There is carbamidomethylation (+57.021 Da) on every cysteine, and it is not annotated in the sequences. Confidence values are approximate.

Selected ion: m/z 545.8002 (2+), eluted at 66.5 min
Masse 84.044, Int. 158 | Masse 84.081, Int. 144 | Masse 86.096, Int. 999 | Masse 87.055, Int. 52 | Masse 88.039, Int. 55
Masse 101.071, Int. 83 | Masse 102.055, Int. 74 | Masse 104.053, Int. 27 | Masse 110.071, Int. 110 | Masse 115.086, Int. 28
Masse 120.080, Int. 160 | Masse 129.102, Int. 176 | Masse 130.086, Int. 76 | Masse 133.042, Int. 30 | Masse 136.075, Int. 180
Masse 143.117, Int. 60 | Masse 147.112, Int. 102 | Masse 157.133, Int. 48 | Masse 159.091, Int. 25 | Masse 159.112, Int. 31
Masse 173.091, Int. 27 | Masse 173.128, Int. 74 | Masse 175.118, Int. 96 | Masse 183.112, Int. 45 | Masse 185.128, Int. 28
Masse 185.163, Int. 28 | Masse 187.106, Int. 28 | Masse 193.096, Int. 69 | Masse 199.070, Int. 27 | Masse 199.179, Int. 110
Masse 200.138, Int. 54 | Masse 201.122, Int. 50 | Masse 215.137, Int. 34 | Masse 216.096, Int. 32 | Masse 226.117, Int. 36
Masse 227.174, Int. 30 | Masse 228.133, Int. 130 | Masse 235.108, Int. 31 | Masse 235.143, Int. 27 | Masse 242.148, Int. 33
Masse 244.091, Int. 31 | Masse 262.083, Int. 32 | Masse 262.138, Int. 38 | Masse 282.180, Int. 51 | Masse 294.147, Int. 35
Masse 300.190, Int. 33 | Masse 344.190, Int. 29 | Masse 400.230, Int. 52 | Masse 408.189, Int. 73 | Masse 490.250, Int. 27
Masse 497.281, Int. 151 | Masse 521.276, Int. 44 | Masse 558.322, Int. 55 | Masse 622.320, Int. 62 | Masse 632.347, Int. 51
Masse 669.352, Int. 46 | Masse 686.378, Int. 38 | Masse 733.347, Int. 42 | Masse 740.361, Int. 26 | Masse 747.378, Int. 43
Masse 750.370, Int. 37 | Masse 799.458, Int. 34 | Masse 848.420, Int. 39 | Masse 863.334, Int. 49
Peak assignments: 147.112 y(1) | 294.147 y(2) | 408.189 y(3) | 521.276 y(4) | 622.320 y(5) | 228.133 b(3) | 129.102 y(1)-H2O | 130.086 y(1)-NH3 | 344.190 y(3)-CH4SO | 558.322 y(5)-CH4SO | 686.378 y(6)-CH4SO | 733.347 y(6)-NH3 | 799.458 y(7)-CH4SO | 87.055 a(2) | 200.138 a(3) | 84.044 immonium Q-NH3 | 84.081 immonium K-NH3 | 86.096 immonium L/I | 101.071 immonium Q | 104.053 immonium M
Best hit: GGILQTLNM(+15.99)K (very strong)
Mods: oxidation on M9; Formula: C46H83N13O15S; Calculated mass: 1089.5852 Da; Intensity explained: 51%; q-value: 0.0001; Protein match: Isocitrate dehydrogenase [NAD] subunit, mitochondrial (MEDL_6289, A0A8S3Q4Y3); Position in protein: 124-133; Precursor neutral mass: 1089.586 Da

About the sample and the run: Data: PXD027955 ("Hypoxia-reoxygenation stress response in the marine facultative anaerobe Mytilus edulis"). The material is from Mytilus edulis. Sample conditions: material: digestive gland mitochondria; extract: phosphoprotein enrichment; treatment: normoxic control. The digesting enzyme was trypsin. Measured on Q Exactive.